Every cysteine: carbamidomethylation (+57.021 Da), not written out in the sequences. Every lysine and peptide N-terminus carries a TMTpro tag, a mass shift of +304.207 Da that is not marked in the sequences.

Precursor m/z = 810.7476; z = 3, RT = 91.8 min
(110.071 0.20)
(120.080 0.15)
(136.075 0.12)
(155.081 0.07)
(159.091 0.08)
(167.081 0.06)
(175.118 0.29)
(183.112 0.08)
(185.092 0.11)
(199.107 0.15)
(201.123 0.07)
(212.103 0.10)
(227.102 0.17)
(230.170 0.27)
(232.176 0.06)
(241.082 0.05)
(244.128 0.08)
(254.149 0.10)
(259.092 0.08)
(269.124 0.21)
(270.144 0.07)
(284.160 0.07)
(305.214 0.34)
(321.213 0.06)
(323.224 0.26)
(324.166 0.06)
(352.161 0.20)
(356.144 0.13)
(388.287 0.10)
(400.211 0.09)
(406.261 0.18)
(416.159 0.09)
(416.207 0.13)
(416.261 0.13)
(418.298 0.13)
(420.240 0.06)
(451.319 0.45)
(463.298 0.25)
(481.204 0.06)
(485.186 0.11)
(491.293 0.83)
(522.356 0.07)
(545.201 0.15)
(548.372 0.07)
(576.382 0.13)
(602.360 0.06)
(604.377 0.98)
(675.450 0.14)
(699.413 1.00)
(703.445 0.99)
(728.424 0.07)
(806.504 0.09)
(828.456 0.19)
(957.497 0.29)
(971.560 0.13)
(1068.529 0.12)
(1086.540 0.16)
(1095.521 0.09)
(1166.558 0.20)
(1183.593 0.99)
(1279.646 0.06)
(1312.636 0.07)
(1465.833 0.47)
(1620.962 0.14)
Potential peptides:
- WIVPGGGM[+15.9949]EPEEEPSVAAVR, probability 0.99
Mods: oxidation on M8 | Elemental formula: C101[13C]7H169N25[15N]2O34S | Theoretical neutral mass: 2429.2222 Da | Matched intensity: 70% | Bonds covered: 13 of 19
Marked peaks:
699.413	y7
1183.593	y11
703.445	b3
604.377	b2
491.293	b1
305.214	cleaved tag
175.118	y1
957.497	y9
463.298	a1
269.124	PGGG internal
1166.558	y11-NH3
828.456	y8
227.102	EP internal
1086.540	y10
199.107	EP-CO internal
545.201	PGGGM[+15.9949]E internal
675.450	a3
416.261	y4
576.382	a2
971.560	b7
356.144	EPE internal
1068.529	y10-H2O
485.186	EPEE internal
185.092	PS internal
254.149	VPG internal
212.103	PGG internal
416.159	PGGGM[+15.9949] internal
159.091	imm W
259.092	EE internal
284.160	PSV internal
155.081	PG internal
1312.636	y12
167.081	PS-H2O internal
602.360	y6
241.082	EE-H2O internal

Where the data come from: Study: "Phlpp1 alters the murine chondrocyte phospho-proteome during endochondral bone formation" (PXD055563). Derived from Mus musculus. Sample details: material: chondrocytes; extract: total protein (unenriched); fraction: 03. Protein cleavage by trypsin. For these measurements the instrument was Orbitrap Fusion Lumos.